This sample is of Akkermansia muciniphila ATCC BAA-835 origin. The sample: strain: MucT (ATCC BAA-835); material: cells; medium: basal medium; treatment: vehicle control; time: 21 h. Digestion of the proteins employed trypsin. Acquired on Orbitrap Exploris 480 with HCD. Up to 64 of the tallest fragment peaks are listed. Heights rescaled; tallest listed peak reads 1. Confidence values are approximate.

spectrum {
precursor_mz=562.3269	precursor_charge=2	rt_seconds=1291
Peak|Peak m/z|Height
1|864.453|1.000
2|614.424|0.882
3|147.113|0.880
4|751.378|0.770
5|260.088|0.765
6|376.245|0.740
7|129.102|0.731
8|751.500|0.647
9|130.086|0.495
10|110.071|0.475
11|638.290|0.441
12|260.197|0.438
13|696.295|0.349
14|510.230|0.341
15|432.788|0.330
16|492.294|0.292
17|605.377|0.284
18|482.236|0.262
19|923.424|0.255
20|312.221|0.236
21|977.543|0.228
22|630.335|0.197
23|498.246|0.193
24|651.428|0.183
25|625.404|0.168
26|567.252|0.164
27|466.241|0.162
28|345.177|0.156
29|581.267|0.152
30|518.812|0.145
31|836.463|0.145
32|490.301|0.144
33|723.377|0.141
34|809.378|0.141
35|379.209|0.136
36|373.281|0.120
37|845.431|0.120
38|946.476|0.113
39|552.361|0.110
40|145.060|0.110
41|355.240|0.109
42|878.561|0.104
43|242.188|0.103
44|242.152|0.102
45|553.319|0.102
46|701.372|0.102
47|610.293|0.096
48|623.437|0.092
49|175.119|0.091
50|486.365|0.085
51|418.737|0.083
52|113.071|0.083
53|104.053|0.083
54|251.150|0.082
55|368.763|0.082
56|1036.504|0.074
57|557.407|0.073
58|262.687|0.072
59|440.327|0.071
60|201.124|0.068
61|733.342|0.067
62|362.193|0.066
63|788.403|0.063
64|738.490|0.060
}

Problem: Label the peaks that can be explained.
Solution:
| m/z | ion |
|---|---|
| 147.113 | y1 |
| 260.197 | y2 |
| 373.281 | y3 |
| 486.365 | y4 |
| 557.407 | y5 |
| 614.424 | y6 |
| 376.245 | y7 2+ |
| 432.788 | y8 2+ |
| 490.301 | y9 2+ |
| 518.812 | y10 2+ |
| 145.060 | b2 |
| 260.088 | b3 |
| 510.230 | b5 |
| 567.252 | b6 |
| 638.290 | b7 |
| 751.378 | b8 |
| 864.453 | b9 |
| 977.543 | b10 |
| 129.102 | y1-H2O |
| 130.086 | y1-NH3 |
| 242.188 | y2-H2O |
| 482.236 | a5 |
| 610.293 | a7 |
| 723.377 | a8 |
| 836.463 | a9 |
| 553.319 | p-H2O 2+ |
| 242.152 | int. GAL |
| 251.150 | int. IH |
| 379.209 | int. IHGA |
| 110.071 | imm(H) |

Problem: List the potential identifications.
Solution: SGDIHGALLLK (very strong)
Looks chimeric with: RKPVAVINIDDAYGR/3 at m/z 562.98, with y1 175.119, y4 466.241, b5 552.361, y5 581.267, b6 651.428, y6 696.295, y7 809.378, b8 878.561, y8 923.424, y9 1036.504